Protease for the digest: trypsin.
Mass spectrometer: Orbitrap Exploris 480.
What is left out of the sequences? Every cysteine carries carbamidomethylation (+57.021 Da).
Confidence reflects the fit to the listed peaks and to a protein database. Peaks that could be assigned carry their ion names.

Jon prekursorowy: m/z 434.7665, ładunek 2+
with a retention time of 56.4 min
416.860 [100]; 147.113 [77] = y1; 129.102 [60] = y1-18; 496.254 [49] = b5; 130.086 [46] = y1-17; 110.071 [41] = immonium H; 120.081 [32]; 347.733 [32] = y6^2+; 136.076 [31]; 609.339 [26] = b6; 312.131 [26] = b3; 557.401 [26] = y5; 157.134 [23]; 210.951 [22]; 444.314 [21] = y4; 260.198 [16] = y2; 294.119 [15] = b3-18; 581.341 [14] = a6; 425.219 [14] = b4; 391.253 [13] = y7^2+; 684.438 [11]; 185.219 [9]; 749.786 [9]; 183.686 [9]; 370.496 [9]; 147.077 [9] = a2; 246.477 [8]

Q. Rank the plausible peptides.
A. SSHIALLK 99%

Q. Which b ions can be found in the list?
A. b3, b4, b5 and b6.

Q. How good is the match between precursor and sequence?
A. The calculated m/z equals 434.7662; accordingly, the error equals +0.7 ppm.

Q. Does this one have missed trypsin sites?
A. No, none.